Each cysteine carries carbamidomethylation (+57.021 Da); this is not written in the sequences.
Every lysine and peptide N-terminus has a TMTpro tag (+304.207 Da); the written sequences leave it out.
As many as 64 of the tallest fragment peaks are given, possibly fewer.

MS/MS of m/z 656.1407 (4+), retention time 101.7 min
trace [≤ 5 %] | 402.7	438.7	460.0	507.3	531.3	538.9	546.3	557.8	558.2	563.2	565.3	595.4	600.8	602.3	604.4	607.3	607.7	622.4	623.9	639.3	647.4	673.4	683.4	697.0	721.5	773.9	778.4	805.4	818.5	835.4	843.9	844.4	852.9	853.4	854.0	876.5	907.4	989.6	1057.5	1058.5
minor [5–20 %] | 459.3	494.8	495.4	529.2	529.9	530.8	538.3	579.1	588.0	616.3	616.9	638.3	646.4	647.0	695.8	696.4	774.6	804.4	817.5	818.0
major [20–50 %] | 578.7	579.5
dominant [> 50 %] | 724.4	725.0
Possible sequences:
- AVAEELASVGVPVLLGVRPVEGR (0.90)
Elemental formula: C111[13C]7H202N30[15N]2O34; Error: +3.8 ppm; Explained intensity: 32%; Bonds covered: 8 of 22; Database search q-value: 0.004; Taxon: Streptomyces formicae; Observed mass: 2620.534 Da; Order not shown by the fragments: A1-A3, P12-R23
Explained peaks: 646.4 is y12++; 695.8 is y13++; 724.4 is y14++; 818.0 is y16++; 546.3 is b3; 804.4 is b5; 459.3 is b6++; 494.8 is b7++; 538.3 is b8++; 588.0 is b9++; 616.3 is b10++; 1057.5 is b8-H2O; 805.4 is b5 iso1; 1058.5 is b8-H2O iso1

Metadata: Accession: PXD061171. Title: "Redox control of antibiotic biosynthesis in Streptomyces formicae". organism=Streptomyces formicae. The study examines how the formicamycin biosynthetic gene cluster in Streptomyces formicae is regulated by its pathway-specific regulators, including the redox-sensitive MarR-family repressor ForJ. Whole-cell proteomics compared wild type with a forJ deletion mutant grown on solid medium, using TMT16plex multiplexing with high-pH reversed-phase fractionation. Sample details: material: whole-cell biomass; medium: SFM agar; time: 5 days growth. Protein cleavage by trypsin. Which instrument and fragmentation? Orbitrap Eclipse and CID. Fragments were measured at unit resolution, so match them within 0.5 m/z.